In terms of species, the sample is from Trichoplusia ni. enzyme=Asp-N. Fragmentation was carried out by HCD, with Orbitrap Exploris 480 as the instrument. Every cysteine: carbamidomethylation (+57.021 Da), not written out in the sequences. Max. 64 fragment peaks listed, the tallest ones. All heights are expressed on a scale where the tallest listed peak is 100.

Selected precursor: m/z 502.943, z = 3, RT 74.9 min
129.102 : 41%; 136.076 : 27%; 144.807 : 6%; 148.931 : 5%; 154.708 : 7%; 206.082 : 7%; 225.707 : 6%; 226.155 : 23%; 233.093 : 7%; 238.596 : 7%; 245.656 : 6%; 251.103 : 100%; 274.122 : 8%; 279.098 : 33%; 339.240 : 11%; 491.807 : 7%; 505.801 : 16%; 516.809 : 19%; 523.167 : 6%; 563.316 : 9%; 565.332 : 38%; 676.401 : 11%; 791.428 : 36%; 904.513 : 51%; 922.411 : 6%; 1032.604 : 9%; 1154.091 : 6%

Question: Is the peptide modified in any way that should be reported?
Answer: No, there is none to report.

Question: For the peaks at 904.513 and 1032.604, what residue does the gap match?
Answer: Between the peaks lies a gap of 128.091, matching lysine (K), for which the residue mass is 128.095.

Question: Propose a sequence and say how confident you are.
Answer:
  DYVPKIDLTRSVT (almost certain, 99%)

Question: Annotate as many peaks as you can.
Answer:
136.076	imm Y
226.155	int PK
251.103	a_2
279.098	b_2
339.240	int PKI
516.809	y_9²⁺
563.316	y_5
565.332	y_10²⁺
676.401	y_6
791.428	y_7
904.513	y_8
1032.604	y_9

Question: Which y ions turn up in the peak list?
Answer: y5, y6, y7, y8, y9 and y10.

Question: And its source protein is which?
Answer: Uncharacterized protein LOC113500764 (LOC113500764, A0A7E5WAI3), residues 651 to 663.

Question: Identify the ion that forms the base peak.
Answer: The m/z 251.103 peak is a_2, meaning the first 2 residues (DY), charge 1+, minus CO.

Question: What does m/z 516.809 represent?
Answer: The ion y_9²⁺ gives the peak at m/z 516.809; it corresponds to the last 9 residues (KIDLTRSVT), charge 2+.